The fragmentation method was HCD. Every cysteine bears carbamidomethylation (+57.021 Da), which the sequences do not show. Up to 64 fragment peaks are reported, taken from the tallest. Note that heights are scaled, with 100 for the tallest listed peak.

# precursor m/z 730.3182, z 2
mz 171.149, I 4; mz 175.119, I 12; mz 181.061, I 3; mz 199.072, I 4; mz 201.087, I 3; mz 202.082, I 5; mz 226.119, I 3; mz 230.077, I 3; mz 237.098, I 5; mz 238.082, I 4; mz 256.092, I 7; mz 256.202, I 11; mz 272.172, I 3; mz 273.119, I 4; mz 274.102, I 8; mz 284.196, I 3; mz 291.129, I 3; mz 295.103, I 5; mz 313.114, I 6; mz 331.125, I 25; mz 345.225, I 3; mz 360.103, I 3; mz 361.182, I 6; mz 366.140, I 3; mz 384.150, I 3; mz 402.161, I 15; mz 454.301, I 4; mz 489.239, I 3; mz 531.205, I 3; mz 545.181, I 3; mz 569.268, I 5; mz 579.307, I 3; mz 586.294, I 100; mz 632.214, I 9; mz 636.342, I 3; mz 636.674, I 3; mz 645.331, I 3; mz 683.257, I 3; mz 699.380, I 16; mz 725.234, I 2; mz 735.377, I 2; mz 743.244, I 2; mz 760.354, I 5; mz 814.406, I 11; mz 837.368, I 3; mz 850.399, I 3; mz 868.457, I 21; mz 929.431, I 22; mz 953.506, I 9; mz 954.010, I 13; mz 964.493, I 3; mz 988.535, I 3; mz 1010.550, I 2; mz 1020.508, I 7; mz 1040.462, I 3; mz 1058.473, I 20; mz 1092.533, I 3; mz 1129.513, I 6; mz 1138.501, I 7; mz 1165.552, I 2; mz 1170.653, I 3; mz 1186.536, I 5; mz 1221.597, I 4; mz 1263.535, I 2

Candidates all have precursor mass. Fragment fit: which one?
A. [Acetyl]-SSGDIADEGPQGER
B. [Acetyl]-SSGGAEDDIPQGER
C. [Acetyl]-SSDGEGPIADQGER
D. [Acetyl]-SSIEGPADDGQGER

B, peptide [Acetyl]-SSGGAEDDIPQGER. Matched b and y ion counts: 6 for A, 14 for B, 3 for C and 3 for D.

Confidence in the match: high
Fragment assignments:
175.119: y1
199.072: b2-H2O
201.087: int. AE
202.082: int. SGG
226.119: int. PQ
256.092: b3-H2O
273.119: int. SGGA
274.102: b3
313.114: b4-H2O
331.125: b4
360.103: int. EDD
361.182: y3
384.150: b5-H2O
402.161: b5
489.239: y4
531.205: b6
569.268: y5-NH3
586.294: y5
699.380: y6
743.244: b8-H2O
814.406: y7
929.431: y8
1040.462: y9-H2O
1058.473: y9
1129.513: y10
1186.536: y11